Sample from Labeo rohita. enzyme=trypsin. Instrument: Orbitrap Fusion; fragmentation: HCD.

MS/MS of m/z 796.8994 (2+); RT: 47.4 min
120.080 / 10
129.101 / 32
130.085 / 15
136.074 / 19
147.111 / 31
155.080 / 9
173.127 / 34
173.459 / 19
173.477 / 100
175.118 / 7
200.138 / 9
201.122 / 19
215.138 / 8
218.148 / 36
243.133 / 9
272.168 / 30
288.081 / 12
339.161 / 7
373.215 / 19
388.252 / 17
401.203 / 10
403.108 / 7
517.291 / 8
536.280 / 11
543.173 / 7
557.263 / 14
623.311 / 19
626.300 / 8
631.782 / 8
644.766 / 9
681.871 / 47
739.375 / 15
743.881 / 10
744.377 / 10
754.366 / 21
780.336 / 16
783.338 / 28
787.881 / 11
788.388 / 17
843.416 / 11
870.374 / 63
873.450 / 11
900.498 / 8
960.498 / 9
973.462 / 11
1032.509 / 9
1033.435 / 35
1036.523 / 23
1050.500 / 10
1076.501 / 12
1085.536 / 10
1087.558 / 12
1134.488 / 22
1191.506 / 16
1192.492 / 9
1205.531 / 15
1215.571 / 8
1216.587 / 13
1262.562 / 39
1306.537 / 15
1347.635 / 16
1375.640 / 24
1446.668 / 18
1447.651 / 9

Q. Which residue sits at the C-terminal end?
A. K = lysine.

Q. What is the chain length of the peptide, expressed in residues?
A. 15 residues.

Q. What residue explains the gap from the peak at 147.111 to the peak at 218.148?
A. Between the peaks lies a gap of 71.037, matching alanine (A), for which the residue mass is 71.037.

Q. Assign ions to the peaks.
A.
ion	m/z
y1	147.111
y2	218.148
y4	388.252
y5	517.291
y10	1036.523
y13 2+	681.871
y14 2+	739.375
b3	288.081
b5	557.263
b10	1076.501
b11	1205.531
b12	1262.562
b12 2+	631.782
b13	1375.640
b14	1446.668
y1-H2O	129.101
y1-NH3	130.085
y2-H2O	200.138
y2-NH3	201.122
a13	1347.635
precursor-H2O 2+	787.881
precursor-NH3 2+	788.388
immonium Y	136.074

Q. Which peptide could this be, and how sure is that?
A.
1. DDGIRPGTTYEGLAK, 99%